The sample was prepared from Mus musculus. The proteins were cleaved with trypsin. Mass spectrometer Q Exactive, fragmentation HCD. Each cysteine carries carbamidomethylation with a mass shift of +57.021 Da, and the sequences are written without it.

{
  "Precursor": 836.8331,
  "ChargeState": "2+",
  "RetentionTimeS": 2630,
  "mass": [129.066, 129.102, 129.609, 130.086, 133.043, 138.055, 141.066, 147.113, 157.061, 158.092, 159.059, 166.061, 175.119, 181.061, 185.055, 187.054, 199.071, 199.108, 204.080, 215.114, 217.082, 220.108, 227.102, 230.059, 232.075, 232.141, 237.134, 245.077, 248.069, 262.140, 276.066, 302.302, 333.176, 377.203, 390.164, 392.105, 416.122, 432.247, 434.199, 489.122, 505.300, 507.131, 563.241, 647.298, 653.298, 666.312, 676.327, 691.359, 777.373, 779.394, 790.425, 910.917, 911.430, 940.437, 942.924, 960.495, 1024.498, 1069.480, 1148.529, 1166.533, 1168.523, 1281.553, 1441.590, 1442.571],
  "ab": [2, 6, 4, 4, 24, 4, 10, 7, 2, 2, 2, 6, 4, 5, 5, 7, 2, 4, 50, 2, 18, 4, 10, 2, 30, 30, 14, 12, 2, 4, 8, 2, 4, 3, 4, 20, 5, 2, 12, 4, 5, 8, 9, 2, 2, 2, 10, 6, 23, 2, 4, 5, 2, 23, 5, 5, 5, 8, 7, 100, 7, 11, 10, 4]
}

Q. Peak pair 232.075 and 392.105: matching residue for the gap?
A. The match is cysteine (C) with carbamidomethylation: gap 160.030, residue mass 160.031.

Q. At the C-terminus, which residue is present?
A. Arginine, symbol R.

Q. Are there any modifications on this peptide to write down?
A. The answer is no.

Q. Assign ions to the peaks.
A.
- y1 +R, 175.119
- y2 +G, 232.141
- y4 +SD, 434.199
- y5 +E, 563.241
- y6 +L, 676.327
- y7 +T, 777.373
- y8 +Y, 940.437
- y9 +E, 1069.480
- y10 +P, 1166.533
- y11 +D, 1281.553
- y12 +C, 1441.590
- b2 +CA, 232.075
- b3 +C, 392.105
- b4 +D, 507.131
- y1-NH3, 158.092
- y2-NH3, 215.114
- y10-H2O, 1148.529
- b4-H2O, 489.122
- a1, 133.043
- a2, 204.080
- internal ES-H2O, 199.071
- internal PE-CO, 199.108
- internal ES, 217.082
- internal PE, 227.102
- internal CD-CO, 248.069
- internal CD, 276.066
- internal PEY, 390.164

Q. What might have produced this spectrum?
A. CACDPEYTLESDGR [99%]

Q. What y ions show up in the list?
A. y1, y2, y4, y5, y6, y7, y8, y9, y10, y11 and y12.

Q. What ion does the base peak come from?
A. Ion: y10. m/z: 1166.533. Corresponds to the last 10 residues (PEYTLESDGR), charge 1+.